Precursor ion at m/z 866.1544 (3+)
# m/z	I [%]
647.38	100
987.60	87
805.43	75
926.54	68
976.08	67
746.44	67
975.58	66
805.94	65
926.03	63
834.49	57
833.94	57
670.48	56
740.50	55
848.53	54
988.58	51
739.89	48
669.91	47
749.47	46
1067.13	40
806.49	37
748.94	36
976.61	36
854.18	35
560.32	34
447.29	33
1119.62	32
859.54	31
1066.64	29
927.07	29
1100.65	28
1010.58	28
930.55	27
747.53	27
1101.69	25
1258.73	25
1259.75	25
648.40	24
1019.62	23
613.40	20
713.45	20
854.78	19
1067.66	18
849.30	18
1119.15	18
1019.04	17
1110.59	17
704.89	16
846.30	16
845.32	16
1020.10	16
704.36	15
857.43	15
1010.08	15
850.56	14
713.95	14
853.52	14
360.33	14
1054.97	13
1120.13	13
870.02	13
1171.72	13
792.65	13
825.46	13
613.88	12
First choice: [+304.2071]-LHGSVGGAQNLSALGALVSLSNAR (firm)
Chemical formula: C105[13C]7H191N33[15N]2O35
Matched intensity: 51%
Cleavages seen: 12 of 23
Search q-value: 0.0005
Neutral mass: 2595.441 Da
Explained peaks: y3 at 360.33; y4 at 447.29; y5 at 560.32; y6 at 647.38; y7 at 746.44; y8 at 859.54; y9 at 930.55; y10 at 987.60; y11 at 1100.65; y12 at 1171.72; y13 at 1258.73; b10++ at 613.40; b11++ at 669.91; b12++ at 713.45; b13++ at 748.94; b14++ at 805.43; b15++ at 833.94; b17++ at 926.03; b18++ at 975.58; b19++ at 1019.04; b21++ at 1119.62; b12-H2O++ at 704.36; b19-H2O++ at 1010.08; b20-H2O++ at 1066.64; y6 M+1 at 648.40; y7 M+1 at 747.53; y10 M+1 at 988.58; y13 M+1 at 1259.75

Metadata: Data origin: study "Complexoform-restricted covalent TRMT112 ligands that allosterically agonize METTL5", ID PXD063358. Origin (species): Homo sapiens. Cleavage enzyme: trypsin. Fragmentation | CID. Low-resolution MS/MS; allow 0.5 m/z on fragment masses.